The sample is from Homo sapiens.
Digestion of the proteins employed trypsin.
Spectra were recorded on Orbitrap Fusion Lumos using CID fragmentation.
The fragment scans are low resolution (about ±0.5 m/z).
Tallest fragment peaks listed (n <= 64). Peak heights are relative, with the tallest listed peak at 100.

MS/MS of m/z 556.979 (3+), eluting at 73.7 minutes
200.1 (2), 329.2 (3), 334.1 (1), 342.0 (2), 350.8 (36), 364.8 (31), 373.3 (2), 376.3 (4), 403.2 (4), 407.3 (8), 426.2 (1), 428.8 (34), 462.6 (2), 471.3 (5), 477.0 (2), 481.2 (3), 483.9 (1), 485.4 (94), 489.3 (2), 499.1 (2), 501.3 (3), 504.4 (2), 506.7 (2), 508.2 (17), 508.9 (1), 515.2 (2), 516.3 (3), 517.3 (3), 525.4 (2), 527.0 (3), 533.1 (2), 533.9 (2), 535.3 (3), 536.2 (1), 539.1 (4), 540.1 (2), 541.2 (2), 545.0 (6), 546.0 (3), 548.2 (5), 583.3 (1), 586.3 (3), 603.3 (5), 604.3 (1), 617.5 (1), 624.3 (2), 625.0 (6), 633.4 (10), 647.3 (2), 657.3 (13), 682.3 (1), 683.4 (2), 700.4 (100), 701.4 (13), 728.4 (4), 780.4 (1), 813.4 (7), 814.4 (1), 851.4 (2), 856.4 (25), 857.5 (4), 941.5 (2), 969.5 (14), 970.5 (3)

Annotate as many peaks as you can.
m/z 403.2: y3
m/z 516.3: y4
m/z 603.3: y5
m/z 700.4: y6
m/z 350.8: y6++
m/z 813.4: y7
m/z 407.3: y7++
m/z 941.5: y8
m/z 471.3: y8++
m/z 329.2: b1
m/z 657.3: b5
m/z 728.4: b6
m/z 364.8: b6++
m/z 856.4: b7
m/z 428.8: b7++
m/z 969.5: b8
m/z 485.4: b8++
m/z 625.0: b11-H2O++
m/z 604.3: y5 isotope
m/z 701.4: y6 isotope
m/z 814.4: y7 isotope
m/z 857.5: b7 isotope
m/z 970.5: b8 isotope

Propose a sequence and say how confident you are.
(tmt)-VEGAAAQLPSLNNR (prob. 99%)

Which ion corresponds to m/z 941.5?
That's y8 at m/z 941.5, in other words the last 8 residues (QLPSLNNR), charge 1+.

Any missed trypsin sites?
None present.

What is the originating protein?
Coiled-coil alpha-helical rod protein 1 (CCHCR1, Q8TD31), residues 450 to 463.

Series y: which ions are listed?
y3, y4, y5, y6, y7 and y8.